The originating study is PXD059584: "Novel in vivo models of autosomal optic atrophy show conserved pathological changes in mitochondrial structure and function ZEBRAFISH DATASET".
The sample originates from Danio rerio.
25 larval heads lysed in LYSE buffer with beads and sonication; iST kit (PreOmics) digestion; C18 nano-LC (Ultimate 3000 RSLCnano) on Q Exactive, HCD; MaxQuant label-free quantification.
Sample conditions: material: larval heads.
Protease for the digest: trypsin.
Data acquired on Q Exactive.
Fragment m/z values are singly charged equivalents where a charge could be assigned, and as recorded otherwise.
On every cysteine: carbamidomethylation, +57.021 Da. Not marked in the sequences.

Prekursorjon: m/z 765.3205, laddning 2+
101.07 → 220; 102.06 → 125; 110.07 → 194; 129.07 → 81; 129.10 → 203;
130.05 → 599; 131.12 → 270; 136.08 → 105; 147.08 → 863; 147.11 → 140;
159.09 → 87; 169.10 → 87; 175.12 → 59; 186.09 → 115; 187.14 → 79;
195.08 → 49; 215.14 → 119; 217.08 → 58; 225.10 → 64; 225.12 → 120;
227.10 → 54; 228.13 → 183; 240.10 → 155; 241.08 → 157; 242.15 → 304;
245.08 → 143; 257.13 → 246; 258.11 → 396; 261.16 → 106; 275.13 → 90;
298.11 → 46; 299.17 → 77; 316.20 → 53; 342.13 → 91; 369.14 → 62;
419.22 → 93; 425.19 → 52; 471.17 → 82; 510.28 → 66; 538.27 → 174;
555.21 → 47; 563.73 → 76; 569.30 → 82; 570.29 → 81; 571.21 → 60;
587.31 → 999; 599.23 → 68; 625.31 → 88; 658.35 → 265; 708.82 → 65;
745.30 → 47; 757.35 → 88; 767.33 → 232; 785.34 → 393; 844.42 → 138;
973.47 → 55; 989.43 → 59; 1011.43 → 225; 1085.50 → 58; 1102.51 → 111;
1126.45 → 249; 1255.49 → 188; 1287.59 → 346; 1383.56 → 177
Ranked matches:
1) LTWHSCPEDEQQ, probability 0.99
Monoisotopic mass: 1528.6253 Da
Matched intensity: 54%
From protein: Chromobox homolog 3a (HP1 gamma homolog, Drosophila) (cbx3a, F1QNF2)
Location: 166-177
Peak labels:
- imm Q, 101.07
- imm E, 102.06
- imm H, 110.07
- y1-18, 129.07
- y1-17, 130.05
- y1, 147.08
- imm W, 159.09
- a2, 187.14
- b2, 215.14
- internal ED-28, 217.08
- internal HS, 225.10
- internal PE, 227.10
- internal ED, 245.08
- y2-18, 257.13
- y2-17, 258.11
- y2, 275.13
- internal PED, 342.13
- internal PEDE, 471.17
- a4, 510.28
- b4, 538.27
- b9^2, 563.73
- internal WHSC, 571.21
- internal PEDEQ, 599.23
- b5, 625.31
- y6, 745.30
- b6-18, 767.33
- b6, 785.34
- b8, 1011.43
- b9, 1126.45
- b10, 1255.49
- b11, 1383.56